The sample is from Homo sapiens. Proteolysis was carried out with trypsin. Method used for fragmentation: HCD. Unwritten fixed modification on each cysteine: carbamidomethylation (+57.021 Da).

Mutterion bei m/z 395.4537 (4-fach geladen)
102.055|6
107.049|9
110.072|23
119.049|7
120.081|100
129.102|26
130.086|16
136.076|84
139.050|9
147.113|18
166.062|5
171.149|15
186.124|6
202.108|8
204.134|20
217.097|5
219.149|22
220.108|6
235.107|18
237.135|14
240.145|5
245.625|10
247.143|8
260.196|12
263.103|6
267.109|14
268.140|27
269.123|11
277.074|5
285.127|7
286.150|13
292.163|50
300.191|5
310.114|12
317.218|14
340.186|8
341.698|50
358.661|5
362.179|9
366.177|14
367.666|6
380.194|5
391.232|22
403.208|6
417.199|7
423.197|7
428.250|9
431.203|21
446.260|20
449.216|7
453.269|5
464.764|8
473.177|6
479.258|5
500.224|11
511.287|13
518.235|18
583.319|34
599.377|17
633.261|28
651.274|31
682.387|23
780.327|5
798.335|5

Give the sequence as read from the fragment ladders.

The neutral mass of the precursor (m/z 395.4537, 4+) is 1577.786 Da.

Reading the y ions from the C-terminus, with water plus a proton (19.018) as the start:
y1 147.113: +128.095 = K
y2 204.134: +57.021 = G
y3 317.218: +113.084 = L/I
y4 446.260: +129.042 = E
y5 583.319: +137.059 = H
y6 682.387: +99.068 = V
Remaining mass between the last y ion and MH+: 896.41 = a gap (residues unknown)

b ions, from the N-terminus, starting at a proton (1.007):
b2 286.150: +285.143 = a mass that would fit E + R, or V + W
b3 449.216: +163.066 = Y
b5 651.274: +202.058 = a mass that would fit A + M, or D + S
b6 798.335: +147.061 = F

From b 798.335, y 682.387 and the neutral mass: 99.08 = V

These singly charged ions give only part of the sequence: {285.143}Y{202.058}FVVHELGK. Read L as L or I.

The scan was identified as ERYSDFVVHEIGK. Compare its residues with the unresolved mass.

ER accounts for the 285.143 gap (calc. 285.144).
SD accounts for the 202.058 gap (calc. 202.059).
Total: 1577.784 Da calculated, 1577.786 Da from the precursor.

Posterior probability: 99%
Peak assignments:
  120.081 immonium F
  136.076 immonium Y
  292.163 y5++
  341.698 y6++
  583.319 y5+
  651.274 b5+
  633.261 b5-H2O+
  268.140 b2-H2O+
  129.102 y1-H2O+
  682.387 y6+
  110.072 immonium H
  391.232 y7++
  219.149 internal FV-CO
  431.203 b3-H2O+
  204.134 y2+
  446.260 y4+
  147.113 y1+
  518.235 b4-H2O+
  235.107 internal DF-CO
  130.086 y1-NH3+
  317.218 y3+
  267.109 internal HE
  237.135 internal VH
  366.177 internal VHE
  286.150 b2+
  269.123 b2-NH3+
  428.250 y4-H2O+
  362.179 internal HEI-H2O
  247.143 internal FV
  464.764 y8++
  449.216 b3+
  186.124 y2-H2O+
  263.103 internal DF
  102.055 a1+
  380.194 internal HEI
  479.258 internal VHEI
  300.191 y3-NH3+
  780.327 b6-H2O+
  798.335 b6+